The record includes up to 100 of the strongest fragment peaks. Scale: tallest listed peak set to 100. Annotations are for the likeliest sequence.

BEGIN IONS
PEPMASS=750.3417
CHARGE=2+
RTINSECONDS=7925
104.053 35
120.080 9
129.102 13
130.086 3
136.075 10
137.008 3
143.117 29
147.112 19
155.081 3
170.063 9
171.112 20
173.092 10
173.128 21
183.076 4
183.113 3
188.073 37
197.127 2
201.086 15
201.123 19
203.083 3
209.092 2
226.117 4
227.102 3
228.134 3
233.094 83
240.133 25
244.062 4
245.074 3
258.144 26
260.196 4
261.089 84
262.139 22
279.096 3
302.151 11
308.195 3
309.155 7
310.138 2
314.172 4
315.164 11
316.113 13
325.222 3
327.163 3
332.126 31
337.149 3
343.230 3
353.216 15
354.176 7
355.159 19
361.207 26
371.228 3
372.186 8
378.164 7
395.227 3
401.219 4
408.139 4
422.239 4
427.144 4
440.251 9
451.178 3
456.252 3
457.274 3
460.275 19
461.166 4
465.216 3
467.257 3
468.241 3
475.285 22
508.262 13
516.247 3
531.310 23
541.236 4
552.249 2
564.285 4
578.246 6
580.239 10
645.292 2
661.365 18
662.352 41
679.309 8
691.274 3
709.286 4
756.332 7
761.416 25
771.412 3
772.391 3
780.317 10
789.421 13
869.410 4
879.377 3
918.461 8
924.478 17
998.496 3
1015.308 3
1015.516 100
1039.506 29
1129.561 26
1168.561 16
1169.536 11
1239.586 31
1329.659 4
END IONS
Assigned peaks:
ion	m/z
imm M	104.053
y1-H2O	129.102
y1-NH3	130.086
imm Y	136.075
int. AV-CO	143.117
y1	147.112
int. AV	171.112
int. EA-CO	173.092
int. EA-H2O	183.076
int. EA	201.086
int. MA	203.083
a2	233.094
int. ED	245.074
b2	261.089
y2	262.139
int. DY	279.096
int. VMA	302.151
int. VVD	314.172
int. AED	316.113
b3	332.126
y3	361.207
int. DYV	378.164
int. VMAV	401.219
int. EDY	408.139
y4	460.275
b4	461.166
int. YVMA	465.216
y5	531.310
y6	662.352
y7	761.416
y8	924.478
y9	1039.506
y10	1168.561
y11	1239.586
Ranking:
1) MEAEDYVMAVVDK, probability 0.99
Modifications: none
Chemical formula: C64H102N14O23S2
Monoisotopic mass: 1498.6684 Da
Mass error: +0.3 ppm
Matched intensity: 53%
Neutral mass: 1498.669 Da

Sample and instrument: Organisms in this study: Macaca mulatta and Rattus norvegicus. Proteolytic enzyme: trypsin. MS used: Q Exactive.